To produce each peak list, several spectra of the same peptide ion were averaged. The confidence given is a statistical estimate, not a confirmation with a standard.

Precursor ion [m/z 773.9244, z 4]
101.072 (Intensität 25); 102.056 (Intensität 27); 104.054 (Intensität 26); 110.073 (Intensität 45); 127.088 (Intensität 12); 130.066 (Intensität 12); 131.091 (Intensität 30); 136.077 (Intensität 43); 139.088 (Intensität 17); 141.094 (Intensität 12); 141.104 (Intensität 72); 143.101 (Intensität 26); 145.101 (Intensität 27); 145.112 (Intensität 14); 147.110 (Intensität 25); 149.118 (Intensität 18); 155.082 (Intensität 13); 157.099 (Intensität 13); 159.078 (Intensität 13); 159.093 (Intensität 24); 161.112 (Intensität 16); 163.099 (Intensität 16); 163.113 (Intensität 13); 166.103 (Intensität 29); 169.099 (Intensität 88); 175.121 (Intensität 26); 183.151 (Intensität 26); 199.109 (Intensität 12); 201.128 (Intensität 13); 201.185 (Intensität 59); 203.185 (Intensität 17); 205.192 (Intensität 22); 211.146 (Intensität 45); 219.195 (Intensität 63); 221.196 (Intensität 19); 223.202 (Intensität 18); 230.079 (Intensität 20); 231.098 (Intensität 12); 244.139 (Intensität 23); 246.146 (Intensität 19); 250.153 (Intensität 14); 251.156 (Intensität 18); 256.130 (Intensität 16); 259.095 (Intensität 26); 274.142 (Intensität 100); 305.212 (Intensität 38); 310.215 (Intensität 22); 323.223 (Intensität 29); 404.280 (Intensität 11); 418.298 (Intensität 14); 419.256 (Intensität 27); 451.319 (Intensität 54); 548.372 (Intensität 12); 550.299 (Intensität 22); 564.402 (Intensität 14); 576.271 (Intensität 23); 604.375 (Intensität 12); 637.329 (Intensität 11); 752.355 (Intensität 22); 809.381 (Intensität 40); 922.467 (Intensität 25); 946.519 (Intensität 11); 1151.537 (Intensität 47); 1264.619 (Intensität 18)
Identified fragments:
274.142	y3 +PAS
419.256	b1 +(itraq8)-N
550.299	b2 +M
637.329	b3 +S
752.355	b4 +D
809.381	b5 +G
922.467	b6 +I
1151.537	b8 +ND
1264.619	b9 +L
159.078	y2-18
256.130	y3-18
310.215	PLV internal
604.375	GNK(itraq8) internal
102.056	immonium E
104.054	immonium M
305.212	intact tag
Ranked matches:
- (itraq8)-NMSDGINDLVTELSGNK(itraq8)PLVIPAS [90%]
Modified residues: an iTRAQ 8-plex tag on the N-terminus and an iTRAQ 8-plex tag on K17
Chemical formula: C120[13C]14H226N34[15N]2O44S
Intensity explained: 28%
From protein: D-alanyl-D-alanine-carboxypeptidase/endopeptidase AmpH (ampH, P0AD70)
Protein positions: 362-385
Order not shown by the fragments: N7-D8, V10-I21, P22-S24

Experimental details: Species of origin: Escherichia coli. The method of fragmentation was HCD.